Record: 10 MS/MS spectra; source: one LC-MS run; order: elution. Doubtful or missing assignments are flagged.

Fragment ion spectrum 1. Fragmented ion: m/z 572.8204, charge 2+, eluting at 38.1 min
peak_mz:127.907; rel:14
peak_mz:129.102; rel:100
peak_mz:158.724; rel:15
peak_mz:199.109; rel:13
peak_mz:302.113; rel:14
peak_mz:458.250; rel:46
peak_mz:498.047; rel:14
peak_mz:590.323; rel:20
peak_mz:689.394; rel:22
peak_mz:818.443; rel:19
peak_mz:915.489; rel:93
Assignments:
m/z 590.323: y5
m/z 689.394: y6 +V
m/z 818.443: y7 +E
m/z 915.489: y8 +P
m/z 458.250: y8++
m/z 199.109: internal-TP
Possible identities:
#1 KTPEVVQSTR (very likely, 90%)
Modifications: none
Calculated mass: 1143.6248 Da
Intensity explained: 58%
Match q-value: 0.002

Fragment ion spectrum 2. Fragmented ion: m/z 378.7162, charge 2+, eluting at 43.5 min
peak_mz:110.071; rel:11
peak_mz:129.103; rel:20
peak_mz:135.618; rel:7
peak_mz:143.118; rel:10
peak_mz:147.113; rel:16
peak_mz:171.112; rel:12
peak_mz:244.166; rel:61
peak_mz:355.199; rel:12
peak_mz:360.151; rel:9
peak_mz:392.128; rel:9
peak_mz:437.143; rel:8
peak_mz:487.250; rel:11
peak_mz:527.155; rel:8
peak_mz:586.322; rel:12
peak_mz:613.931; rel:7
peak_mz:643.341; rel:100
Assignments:
m/z 147.113: y1 +K
m/z 244.166: y2 +P
m/z 487.250: y4 +N(+0.98)Q
m/z 586.322: y5 +V
m/z 643.341: y6 +G
m/z 171.112: b2 +IG
m/z 129.103: y1-H2O
m/z 355.199: y3-NH3
m/z 143.118: a2
Possible identities:
#1 IGVN(+0.98)QPK (toss-up, 60%)
#2 IGVNQ(+0.98)PK (long shot, 35%)

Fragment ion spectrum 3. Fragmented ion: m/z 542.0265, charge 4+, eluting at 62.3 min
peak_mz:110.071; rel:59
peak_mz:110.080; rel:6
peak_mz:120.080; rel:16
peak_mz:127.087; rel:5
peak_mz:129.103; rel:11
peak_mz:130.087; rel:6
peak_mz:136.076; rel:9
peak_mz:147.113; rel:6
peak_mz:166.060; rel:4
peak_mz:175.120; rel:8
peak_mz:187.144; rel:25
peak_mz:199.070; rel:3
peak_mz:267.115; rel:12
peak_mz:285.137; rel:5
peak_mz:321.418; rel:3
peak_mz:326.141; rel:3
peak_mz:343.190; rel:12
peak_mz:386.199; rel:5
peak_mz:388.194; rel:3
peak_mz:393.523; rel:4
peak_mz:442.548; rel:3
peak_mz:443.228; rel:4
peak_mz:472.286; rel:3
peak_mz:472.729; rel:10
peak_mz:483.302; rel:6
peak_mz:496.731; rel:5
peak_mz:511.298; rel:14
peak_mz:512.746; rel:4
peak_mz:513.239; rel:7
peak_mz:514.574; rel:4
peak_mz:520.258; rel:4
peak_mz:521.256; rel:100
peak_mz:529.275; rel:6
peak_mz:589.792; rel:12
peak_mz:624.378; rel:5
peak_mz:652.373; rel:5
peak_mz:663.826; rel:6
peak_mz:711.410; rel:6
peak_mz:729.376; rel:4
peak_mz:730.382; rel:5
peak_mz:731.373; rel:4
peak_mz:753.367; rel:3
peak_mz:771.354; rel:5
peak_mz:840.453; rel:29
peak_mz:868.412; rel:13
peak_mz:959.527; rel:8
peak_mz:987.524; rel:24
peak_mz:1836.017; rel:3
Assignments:
m/z 175.120: y1 +R
m/z 529.275: y4 +PQE
m/z 343.190: y5++ +R
m/z 472.729: y8++ +GSD
m/z 521.256: y9++ +P
m/z 589.792: y10++ +H
m/z 393.523: y10+++
m/z 442.548: y11+++ +F
m/z 771.354: y13++ +SE
m/z 514.574: y13+++
m/z 511.298: b4
m/z 624.378: b5 +L
m/z 711.410: b6 +S
m/z 840.453: b7 +E
m/z 987.524: b8 +F
m/z 512.746: y9-NH3++
m/z 483.302: a4
m/z 959.527: a8
m/z 285.137: internal-FH
m/z 513.239: internal-PGSDR
m/z 110.071: immonium H
m/z 120.080: immonium F
Possible identities:
#1 (+57.02)-RPSLLSEFHPGSDRPQER (toss-up, 60%)

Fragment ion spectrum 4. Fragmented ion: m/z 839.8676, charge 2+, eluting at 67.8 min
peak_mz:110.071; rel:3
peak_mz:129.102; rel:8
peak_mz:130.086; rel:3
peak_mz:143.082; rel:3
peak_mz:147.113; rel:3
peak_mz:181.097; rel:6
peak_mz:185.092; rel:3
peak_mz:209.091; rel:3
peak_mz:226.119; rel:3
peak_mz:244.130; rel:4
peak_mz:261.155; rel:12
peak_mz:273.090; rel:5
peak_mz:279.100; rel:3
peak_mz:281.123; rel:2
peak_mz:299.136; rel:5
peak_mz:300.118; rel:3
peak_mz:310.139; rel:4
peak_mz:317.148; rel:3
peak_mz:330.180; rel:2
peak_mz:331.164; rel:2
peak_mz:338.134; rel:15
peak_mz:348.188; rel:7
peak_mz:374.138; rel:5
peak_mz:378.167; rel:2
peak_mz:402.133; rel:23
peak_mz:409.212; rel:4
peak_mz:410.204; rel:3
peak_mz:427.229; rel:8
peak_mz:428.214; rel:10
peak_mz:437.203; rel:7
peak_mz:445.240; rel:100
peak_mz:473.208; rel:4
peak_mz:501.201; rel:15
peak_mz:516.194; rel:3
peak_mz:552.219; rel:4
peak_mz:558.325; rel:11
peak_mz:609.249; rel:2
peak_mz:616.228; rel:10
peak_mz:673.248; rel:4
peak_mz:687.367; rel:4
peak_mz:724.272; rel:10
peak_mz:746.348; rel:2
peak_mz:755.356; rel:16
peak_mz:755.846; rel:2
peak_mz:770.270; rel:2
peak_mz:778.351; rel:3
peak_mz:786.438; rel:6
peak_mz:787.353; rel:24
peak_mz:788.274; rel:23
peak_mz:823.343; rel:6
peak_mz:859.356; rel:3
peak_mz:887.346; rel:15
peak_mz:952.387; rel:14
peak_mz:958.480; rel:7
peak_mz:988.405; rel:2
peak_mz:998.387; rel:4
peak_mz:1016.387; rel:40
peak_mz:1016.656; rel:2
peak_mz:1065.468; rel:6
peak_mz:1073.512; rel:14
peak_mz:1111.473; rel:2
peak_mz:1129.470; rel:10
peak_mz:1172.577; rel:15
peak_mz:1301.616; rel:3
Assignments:
m/z 147.113: y1 +K
m/z 261.155: y2 +N
m/z 348.188: y3 +S
m/z 445.240: y4 +P
m/z 558.325: y5 +I
m/z 687.367: y6 +E
m/z 786.438: y7 +V
m/z 958.480: y9 +GD
m/z 1073.512: y10 +D
m/z 1172.577: y11 +V
m/z 1301.616: y12 +E
m/z 129.102: y1-H2O
m/z 130.086: y1-NH3
m/z 244.130: y2-NH3
m/z 330.180: y3-H2O
m/z 331.164: y3-NH3
m/z 427.229: y4-H2O
m/z 428.214: y4-NH3
m/z 281.123: internal-PSN-H2O
m/z 299.136: internal-PSN
Possible identities:
#1 DMMEVDGDVEIPSNK (near certain, 99%)
Modifications: none
Calculated mass: 1677.7226 Da
Intensity explained: 41%
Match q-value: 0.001

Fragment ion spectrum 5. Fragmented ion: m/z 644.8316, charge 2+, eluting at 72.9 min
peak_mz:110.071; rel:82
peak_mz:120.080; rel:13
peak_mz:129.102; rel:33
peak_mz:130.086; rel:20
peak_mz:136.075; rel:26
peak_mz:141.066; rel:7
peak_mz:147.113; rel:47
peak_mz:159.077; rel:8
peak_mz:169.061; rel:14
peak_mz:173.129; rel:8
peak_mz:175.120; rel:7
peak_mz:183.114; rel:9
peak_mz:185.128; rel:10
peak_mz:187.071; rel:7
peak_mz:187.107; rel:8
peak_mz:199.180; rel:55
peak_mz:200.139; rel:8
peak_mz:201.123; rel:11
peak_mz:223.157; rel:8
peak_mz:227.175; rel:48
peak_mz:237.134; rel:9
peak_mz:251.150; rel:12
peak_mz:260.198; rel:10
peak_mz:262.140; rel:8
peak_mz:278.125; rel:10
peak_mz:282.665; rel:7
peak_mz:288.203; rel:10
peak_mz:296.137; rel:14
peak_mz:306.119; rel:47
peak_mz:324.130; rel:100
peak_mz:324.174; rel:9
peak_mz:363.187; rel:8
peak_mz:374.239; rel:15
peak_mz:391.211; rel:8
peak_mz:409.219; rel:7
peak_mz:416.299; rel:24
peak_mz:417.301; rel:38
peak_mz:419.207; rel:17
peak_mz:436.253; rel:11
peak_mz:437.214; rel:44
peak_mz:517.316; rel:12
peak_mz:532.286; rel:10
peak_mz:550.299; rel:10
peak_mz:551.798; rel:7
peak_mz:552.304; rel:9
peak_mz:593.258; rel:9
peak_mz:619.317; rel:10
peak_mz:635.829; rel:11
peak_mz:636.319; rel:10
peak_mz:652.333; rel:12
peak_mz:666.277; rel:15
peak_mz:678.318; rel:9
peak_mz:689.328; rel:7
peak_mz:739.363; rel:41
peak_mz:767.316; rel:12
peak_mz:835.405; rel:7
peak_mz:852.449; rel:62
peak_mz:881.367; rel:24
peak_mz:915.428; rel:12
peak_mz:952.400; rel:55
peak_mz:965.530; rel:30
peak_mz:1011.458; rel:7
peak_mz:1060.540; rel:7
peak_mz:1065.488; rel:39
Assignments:
m/z 147.113: y1 +K
m/z 260.198: y2 +I
m/z 374.239: y3 +N
m/z 652.333: y5 +YD
m/z 739.363: y6 +S
m/z 852.449: y7 +L
m/z 965.530: y8 +I
m/z 551.798: y9++ +H
m/z 187.071: b2 +(+42.01)-SG
m/z 324.130: b3 +H
m/z 437.214: b4 +I
m/z 550.299: b5 +L
m/z 915.428: b8 +SYD
m/z 129.102: y1-H2O
m/z 130.086: y1-NH3
m/z 169.061: b2-H2O
m/z 306.119: b3-H2O
m/z 419.207: b4-H2O
m/z 532.286: b5-H2O
m/z 619.317: b6-H2O
m/z 1011.458: b9-H2O
m/z 159.077: a2
m/z 296.137: a3
m/z 409.219: a4
m/z 635.829: p-H2O++
m/z 636.319: p-NH3++
m/z 173.129: internal-LS-CO
m/z 183.114: internal-LS-H2O
m/z 199.180: internal-IL-CO
m/z 201.123: internal-LS
m/z 223.157: internal-HI-CO
m/z 227.175: internal-IL
m/z 251.150: internal-HI
m/z 110.071: immonium H
m/z 136.075: immonium Y
m/z 552.304: y9++ M+1
Possible identities:
#1 (+42.01)-SGHILSYDNIK (very likely, 85%)
Modifications: acetylation on the N-terminus
Calculated mass: 1287.6459 Da
Intensity explained: 69%
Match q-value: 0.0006

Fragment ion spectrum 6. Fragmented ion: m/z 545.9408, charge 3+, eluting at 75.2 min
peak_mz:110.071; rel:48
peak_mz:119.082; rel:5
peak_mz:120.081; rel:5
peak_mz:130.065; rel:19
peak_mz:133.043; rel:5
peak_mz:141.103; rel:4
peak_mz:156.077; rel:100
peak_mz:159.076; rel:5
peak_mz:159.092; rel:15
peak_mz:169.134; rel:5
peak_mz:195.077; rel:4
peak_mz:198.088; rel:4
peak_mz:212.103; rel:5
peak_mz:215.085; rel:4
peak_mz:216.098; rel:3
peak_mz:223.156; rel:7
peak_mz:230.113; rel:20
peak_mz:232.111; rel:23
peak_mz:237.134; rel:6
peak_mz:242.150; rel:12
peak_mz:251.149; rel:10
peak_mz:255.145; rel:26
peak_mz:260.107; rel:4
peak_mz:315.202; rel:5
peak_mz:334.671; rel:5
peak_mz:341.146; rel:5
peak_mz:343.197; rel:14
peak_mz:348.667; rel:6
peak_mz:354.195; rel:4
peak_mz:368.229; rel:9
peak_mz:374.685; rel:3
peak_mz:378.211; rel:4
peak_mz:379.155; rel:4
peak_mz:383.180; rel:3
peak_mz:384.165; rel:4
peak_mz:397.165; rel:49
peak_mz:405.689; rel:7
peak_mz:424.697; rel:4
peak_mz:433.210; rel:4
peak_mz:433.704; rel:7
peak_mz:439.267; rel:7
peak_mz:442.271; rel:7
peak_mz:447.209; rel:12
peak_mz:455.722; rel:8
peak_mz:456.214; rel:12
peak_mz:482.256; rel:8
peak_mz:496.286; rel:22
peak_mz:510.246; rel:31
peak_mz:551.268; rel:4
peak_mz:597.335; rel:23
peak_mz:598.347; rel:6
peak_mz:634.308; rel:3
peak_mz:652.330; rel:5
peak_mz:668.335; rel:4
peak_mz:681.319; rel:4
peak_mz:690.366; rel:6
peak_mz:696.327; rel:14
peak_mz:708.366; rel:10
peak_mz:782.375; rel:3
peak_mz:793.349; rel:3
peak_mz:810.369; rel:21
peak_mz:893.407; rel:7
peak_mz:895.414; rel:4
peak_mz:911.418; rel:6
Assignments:
m/z 156.077: y1 +H
m/z 255.145: y2 +V
m/z 368.229: y3 +L
m/z 439.267: y4 +A
m/z 496.286: y5 +G
m/z 597.335: y6 +T
m/z 260.107: b2 +C(+57.02)V
m/z 397.165: b3 +H
m/z 510.246: b4 +I
m/z 696.327: b5 +W
m/z 348.667: b5++
m/z 810.369: b6 +N
m/z 405.689: b6++
m/z 911.418: b7 +T
m/z 456.214: b7++
m/z 237.134: y2-H2O
m/z 708.366: y7-NH3
m/z 354.195: y7-H2O++
m/z 379.155: b3-H2O
m/z 793.349: b6-NH3
m/z 893.407: b7-H2O
m/z 447.209: b7-H2O++
m/z 133.043: a1
m/z 232.111: a2
m/z 482.256: a4
m/z 668.335: a5
m/z 782.375: a6
m/z 159.076: internal-TG
m/z 198.088: internal-NT-H2O
m/z 212.103: internal-TQ-H2O
m/z 216.098: internal-NT
m/z 223.156: internal-HI-CO
m/z 230.113: internal-TQ
m/z 242.150: internal-GAL
m/z 251.149: internal-HI
m/z 343.197: internal-TGAL
m/z 551.268: internal-HIWN
m/z 110.071: immonium H
m/z 159.092: immonium W
Possible identities:
#1 C(+57.02)VHIWNTQTGALVH (near certain, 99%)
Modifications: carbamidomethylation on C1
Calculated mass: 1634.7987 Da
Intensity explained: 81%
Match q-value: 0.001

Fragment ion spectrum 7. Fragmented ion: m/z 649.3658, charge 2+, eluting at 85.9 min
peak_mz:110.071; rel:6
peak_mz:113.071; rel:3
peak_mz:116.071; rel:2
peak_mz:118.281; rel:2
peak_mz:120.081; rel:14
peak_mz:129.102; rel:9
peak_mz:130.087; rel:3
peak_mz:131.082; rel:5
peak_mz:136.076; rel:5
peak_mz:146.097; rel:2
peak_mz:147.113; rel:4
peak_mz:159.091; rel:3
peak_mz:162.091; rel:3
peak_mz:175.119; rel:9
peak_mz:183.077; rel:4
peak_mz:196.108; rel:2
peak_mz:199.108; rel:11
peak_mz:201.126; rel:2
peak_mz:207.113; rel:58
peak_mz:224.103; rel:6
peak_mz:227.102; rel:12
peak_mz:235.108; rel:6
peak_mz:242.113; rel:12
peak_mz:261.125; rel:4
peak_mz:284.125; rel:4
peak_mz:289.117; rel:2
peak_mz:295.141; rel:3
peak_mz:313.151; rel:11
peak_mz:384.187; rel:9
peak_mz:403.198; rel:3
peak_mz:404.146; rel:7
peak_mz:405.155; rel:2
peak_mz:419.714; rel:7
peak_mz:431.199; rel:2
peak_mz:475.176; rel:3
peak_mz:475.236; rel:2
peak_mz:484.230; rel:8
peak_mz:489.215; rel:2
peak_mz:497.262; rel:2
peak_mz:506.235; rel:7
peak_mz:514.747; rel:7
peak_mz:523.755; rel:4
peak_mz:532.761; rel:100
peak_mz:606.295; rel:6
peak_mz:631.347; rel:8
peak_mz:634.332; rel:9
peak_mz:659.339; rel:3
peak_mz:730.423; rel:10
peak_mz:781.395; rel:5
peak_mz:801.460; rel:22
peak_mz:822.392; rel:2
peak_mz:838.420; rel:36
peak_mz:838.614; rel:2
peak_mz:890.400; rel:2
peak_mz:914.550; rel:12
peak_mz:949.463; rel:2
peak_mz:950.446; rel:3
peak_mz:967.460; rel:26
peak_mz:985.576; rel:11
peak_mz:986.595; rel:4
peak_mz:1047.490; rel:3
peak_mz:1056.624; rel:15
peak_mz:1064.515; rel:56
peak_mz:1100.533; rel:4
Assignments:
m/z 175.119: y1 +R
m/z 631.347: y6
m/z 730.423: y7 +V
m/z 801.460: y8 +A
m/z 914.550: y9 +L
m/z 985.576: y10 +A
m/z 1056.624: y11 +A
m/z 242.113: b2 +(+42.01)-AQ
m/z 313.151: b3 +A
m/z 384.187: b4 +A
m/z 224.103: b2-H2O
m/z 295.141: b3-H2O
Possible identities:
#1 (+42.01)-AQAALAVNISAAR (very likely, 85%)
Modifications: acetylation on the N-terminus
Calculated mass: 1296.7150 Da
Intensity explained: 21%
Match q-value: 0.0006

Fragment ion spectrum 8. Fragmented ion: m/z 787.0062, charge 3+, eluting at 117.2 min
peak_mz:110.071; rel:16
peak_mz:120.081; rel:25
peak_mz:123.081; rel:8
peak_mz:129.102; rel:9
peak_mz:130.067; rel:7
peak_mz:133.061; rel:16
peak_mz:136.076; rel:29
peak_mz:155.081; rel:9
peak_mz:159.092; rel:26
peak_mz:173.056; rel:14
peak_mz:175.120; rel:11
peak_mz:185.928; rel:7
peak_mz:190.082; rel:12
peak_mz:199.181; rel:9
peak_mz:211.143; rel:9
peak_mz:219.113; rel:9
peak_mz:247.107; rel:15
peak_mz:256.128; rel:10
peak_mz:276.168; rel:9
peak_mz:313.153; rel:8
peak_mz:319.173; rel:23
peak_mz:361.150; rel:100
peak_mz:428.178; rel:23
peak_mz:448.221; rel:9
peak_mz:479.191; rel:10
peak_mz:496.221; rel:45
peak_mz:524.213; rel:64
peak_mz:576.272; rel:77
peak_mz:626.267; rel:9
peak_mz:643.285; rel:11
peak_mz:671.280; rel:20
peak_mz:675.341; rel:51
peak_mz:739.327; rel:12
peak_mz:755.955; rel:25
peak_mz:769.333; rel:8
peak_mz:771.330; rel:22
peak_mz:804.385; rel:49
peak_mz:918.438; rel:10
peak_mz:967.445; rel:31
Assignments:
m/z 175.120: y1 +R
m/z 319.173: y3 +SG
m/z 576.272: y6 +GAE
m/z 675.341: y7 +V
m/z 804.385: y8 +E
m/z 967.445: y9 +Y
m/z 771.330: y15++
m/z 247.107: b2 +(+26.02)-YG
m/z 361.150: b3 +N
m/z 524.213: b4 +Y
m/z 671.280: b5 +F
m/z 739.327: y15-CH4SO++
m/z 219.113: a2
m/z 496.221: a4
m/z 643.285: a5
m/z 155.081: internal-PG
m/z 173.056: internal-GD
m/z 256.128: internal-PGT
m/z 313.153: internal-PGTG
m/z 428.178: internal-PGTGD
m/z 120.081: immonium F
m/z 136.076: immonium Y
Possible identities:
#1 (+26.02)-YGNYFFPGTGDM(+15.99)YEVGAESGR (very likely, 85%)
#2 (+26.02)-YGNYFFP(+15.99)GTGDMYEVGAESGR (long shot, 5%)
Modifications: an acetaldehyde adduct on the N-terminus and oxidation on M12
Calculated mass: 2357.9899 Da
Intensity explained: 77%
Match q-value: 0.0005

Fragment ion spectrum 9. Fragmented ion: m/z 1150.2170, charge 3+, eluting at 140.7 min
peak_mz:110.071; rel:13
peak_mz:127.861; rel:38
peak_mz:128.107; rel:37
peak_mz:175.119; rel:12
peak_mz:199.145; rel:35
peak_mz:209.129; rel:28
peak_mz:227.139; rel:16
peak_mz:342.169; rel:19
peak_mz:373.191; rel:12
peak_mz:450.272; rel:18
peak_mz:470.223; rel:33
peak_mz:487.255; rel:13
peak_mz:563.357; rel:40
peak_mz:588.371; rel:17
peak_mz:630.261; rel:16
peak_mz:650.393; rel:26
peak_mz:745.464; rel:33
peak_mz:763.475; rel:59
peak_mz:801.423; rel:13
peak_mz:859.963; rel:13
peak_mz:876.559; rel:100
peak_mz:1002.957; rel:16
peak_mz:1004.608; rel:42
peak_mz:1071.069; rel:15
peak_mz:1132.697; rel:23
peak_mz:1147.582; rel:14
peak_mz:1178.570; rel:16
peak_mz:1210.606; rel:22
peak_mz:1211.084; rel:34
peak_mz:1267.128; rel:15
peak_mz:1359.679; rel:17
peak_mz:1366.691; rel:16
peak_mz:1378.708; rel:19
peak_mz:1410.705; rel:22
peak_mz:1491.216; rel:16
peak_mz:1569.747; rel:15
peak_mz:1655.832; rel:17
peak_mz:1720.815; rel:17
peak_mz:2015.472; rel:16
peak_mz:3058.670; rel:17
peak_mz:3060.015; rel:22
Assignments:
m/z 175.119: y1 +R
m/z 1210.606: y23++
m/z 1359.679: y26++ +GLQ
m/z 227.139: b2 +(+42.01)-LA
m/z 342.169: b3 +D
m/z 470.223: b4 +Q
m/z 630.261: b5 +C(+57.02)
m/z 209.129: b2-H2O
m/z 1491.216: b29-NH3++
m/z 128.107: a1
m/z 199.145: a2
m/z 110.071: immonium H
Possible identities:
#1 (+42.01)-LADQC(+57.02)TGLQGFLVFHSFGGGTGSGFTSLLM(+15.99)ER (toss-up, 40%)

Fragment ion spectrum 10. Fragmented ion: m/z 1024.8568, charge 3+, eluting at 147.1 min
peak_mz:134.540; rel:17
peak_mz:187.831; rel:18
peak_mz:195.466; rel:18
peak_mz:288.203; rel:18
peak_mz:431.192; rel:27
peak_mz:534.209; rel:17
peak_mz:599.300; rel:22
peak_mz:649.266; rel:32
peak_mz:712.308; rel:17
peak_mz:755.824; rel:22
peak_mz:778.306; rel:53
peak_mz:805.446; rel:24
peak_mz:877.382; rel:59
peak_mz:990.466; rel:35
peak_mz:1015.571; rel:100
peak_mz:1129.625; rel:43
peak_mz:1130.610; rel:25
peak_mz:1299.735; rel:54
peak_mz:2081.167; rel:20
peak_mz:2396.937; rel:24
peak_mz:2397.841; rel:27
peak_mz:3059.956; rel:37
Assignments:
m/z 288.203: y2 +LR
m/z 805.446: y7
m/z 1015.571: y9 +PI
m/z 1129.625: y10 +N
m/z 1299.735: y12 +GL
m/z 431.192: b4
m/z 649.266: b6 +AM(+15.99)
m/z 778.306: b7 +E
m/z 877.382: b8 +V
m/z 990.466: b9 +I
Possible identities:
#1 (+26.02)-AFADAM(+15.99)EVIPSTLAENAGLNPISTVTELR (toss-up, 40%)

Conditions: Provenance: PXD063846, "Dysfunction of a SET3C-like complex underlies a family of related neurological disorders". Species: Mus musculus. The study asks how neurodevelopmental disorder genes TBLR1, ANKRD11 and SETD5 assemble with the NCoR corepressor into a SET3C-like complex, and whether pathogenic missense mutations disrupt it. Tagged wild-type or mutant baits (TBLR1-mCherry in TBLR1-null Flp-In T-REx 293 cells, EGFP-ANKRD11, EGFP-SETD5) were immunoprecipitated in triplicate transfections and co-purifying proteins were identified by mass spectrometry. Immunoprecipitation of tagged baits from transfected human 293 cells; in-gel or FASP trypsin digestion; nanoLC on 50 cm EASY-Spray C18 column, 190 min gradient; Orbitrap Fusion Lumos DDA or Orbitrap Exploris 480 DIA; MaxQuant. Recorded for this sample: strain: Flp-In T-REx 293; material: cells; genotype: TBLR1 knockout; treatment: bait: wild-type TBLR1-mCherry. Enzymatic digestion was performed using trypsin. Note that fragmentation was by HCD.